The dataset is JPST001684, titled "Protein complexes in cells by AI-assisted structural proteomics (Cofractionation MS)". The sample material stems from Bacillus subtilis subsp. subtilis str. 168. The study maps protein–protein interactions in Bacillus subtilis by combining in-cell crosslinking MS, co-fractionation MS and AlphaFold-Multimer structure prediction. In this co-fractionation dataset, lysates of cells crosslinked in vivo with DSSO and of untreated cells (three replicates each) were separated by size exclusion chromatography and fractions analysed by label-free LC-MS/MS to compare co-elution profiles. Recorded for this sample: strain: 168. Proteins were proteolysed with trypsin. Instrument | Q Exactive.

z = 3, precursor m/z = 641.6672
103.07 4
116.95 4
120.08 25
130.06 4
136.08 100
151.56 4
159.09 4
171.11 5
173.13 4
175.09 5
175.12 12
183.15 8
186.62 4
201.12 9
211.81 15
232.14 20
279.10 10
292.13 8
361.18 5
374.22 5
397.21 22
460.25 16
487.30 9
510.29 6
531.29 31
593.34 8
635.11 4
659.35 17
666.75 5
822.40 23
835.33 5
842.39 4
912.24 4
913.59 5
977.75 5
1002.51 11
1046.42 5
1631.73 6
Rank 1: PLADITLYDVYQAVEGR (confidence 99%)
Formula: C87H135N21O28
Theoretical neutral mass: 1921.9785 Da
Share of listed intensity explained: 67%
Cleavages seen: 10 of 16
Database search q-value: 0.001
Protein: Putative HTH-type transcriptional regulator YwgB (ywgB, P71047)
Stretches of unproven order: P1-D4, T6-D9
Explained peaks:
  175.12 y1
  232.14 y2
  361.18 y3
  460.25 y4
  531.29 y5
  659.35 y6
  822.40 y7
  397.21 b4
  510.29 b5
  1002.51 b9
  183.15 a2
  171.11 internal AV
  279.10 internal YD
  292.13 internal YQ
  136.08 imm(Y)